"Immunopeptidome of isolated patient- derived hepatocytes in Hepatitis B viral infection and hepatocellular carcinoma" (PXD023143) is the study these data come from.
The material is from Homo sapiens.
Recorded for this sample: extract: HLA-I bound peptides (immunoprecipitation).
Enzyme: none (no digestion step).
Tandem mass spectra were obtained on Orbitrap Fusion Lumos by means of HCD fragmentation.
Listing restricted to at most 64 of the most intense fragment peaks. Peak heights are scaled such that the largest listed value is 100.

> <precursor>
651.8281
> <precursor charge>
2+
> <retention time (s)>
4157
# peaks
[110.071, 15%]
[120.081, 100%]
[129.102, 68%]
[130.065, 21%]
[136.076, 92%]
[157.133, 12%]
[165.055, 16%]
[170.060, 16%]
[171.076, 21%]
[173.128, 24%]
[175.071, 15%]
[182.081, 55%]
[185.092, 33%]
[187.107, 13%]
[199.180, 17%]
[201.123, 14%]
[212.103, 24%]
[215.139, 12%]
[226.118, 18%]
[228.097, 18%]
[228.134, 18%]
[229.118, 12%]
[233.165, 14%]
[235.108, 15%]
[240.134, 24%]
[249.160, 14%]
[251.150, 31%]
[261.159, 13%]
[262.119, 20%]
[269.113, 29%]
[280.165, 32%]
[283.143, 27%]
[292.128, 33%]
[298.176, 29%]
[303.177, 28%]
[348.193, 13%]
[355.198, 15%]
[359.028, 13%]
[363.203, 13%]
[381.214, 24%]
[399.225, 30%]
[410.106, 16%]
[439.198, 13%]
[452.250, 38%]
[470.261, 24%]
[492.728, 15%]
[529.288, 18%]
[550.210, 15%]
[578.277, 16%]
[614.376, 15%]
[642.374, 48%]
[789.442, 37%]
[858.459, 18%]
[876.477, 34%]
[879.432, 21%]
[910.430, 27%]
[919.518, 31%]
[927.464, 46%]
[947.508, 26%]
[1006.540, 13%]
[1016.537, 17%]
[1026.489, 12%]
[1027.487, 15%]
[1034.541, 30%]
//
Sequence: RQPFIFSASSY
How sure: high, 99%
Molecular formula: C61H87N15O17
Monoisotopic mass: 1301.6404 Da
Bond coverage: 7 of 10
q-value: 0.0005
From protein: Intraflagellar transport protein 122 homolog (IFT122, Q9HBG6)
Location: 1078-1088
Species: Homo sapiens
Measured neutral mass: 1301.642 Da
Identified fragments: Imm-F (120.08) | Imm-Y (136.08) | y1 (182.08) | y2 (269.11) | IFS internal (348.19) | b4 (529.29) | a5 (614.38) | b5 (642.37) | b6 (789.44) | b7-18 (858.46) | b7 (876.48) | a8 (919.52) | b8 (947.51) | a9 (1006.54) | b9-18 (1016.54) | b9 (1034.54)